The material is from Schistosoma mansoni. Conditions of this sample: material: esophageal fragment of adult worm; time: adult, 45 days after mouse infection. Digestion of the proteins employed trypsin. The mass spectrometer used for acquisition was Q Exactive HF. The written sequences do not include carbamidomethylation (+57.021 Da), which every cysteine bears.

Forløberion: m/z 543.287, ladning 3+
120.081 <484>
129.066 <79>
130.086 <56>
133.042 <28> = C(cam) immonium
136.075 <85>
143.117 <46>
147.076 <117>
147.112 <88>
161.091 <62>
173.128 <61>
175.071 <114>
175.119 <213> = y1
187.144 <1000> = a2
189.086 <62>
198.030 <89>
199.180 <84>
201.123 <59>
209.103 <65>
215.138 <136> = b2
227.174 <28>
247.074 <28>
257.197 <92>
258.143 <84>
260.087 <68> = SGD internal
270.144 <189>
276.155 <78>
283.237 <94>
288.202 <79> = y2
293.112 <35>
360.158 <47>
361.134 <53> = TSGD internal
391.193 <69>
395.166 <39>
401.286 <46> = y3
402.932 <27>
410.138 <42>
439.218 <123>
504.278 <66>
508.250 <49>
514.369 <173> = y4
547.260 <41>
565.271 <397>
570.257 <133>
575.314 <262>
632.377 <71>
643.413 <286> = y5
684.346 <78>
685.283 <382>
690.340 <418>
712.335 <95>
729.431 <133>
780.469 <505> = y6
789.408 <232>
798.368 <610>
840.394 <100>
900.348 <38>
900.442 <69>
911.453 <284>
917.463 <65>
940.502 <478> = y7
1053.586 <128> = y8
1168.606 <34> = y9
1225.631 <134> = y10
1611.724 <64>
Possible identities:
1. TITSGDLCHELILR - 99%
Modified residues: only the fixed ones
Matched intensity: 35%
Cleavages seen: 11 of 13
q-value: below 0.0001
Neutral mass: 1626.839 Da
Stretches of unproven order: T1-I2, T3-S4
Looks chimeric with: HAADLGFQVDALSER (3+), giving b2 (209.103); y3 (391.193); b4 (395.166); y4 (504.278); b5 (508.250); b6 (565.271); y5 (575.314); y6 (690.340); b7 (712.335); y7 (789.408); b8 (840.394); y8 (917.463)